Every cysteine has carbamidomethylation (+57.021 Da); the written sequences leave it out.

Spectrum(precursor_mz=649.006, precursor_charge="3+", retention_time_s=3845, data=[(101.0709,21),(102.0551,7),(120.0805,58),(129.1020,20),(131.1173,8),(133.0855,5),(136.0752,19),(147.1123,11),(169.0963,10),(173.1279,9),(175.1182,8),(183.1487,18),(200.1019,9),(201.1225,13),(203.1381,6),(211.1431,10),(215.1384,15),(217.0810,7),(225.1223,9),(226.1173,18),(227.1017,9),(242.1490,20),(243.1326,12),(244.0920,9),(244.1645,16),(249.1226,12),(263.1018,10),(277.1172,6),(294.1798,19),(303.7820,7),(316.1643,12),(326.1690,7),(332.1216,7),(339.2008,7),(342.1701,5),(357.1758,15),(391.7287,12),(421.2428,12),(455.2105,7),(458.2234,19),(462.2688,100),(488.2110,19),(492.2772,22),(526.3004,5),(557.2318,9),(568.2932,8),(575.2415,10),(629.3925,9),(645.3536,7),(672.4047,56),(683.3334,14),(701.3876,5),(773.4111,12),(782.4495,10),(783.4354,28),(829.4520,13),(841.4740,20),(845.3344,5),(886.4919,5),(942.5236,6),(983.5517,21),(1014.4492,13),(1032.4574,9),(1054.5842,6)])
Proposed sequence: IQDTPQFDSIQPIPAFK [99%]
Formula: C90H137N21O27 | Share of listed intensity explained: 67% | Bond coverage: 9 of 16 | Observed mass: 1943.996 Da | Stretches of unproven order: I1-Q2, P5-Q6, F7-S9, I10-Q11, P12-I13, P14-A15
Fragment assignments:
147.1123 y1
294.1798 y2
462.2688 y4
672.4047 y6
242.1490 b2
357.1758 b3
458.2234 b4
683.3334 b6
1032.4574 b9
129.1020 y1-18
783.4354 y7-17
983.5517 y9-17
492.2772 y9-17^2+
225.1223 b2-17
1014.4492 b9-18
169.0963 internal PA
173.1279 internal SI-28
183.1487 internal PI-28
201.1225 internal SI
211.1431 internal PI
217.0810 internal DT
226.1173 internal PQ
244.0920 internal QD
263.1018 internal FD
316.1643 internal PAF
339.2008 internal IQP
488.2110 internal PQFD
526.3004 internal PIPAF
575.2415 internal PQFDS
101.0709 imm Q
120.0805 imm F

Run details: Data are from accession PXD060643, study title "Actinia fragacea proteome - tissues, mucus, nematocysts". The specimen is from Actinia fragacea. enzyme=trypsin. Spectra were recorded on Q Exactive HF using HCD fragmentation.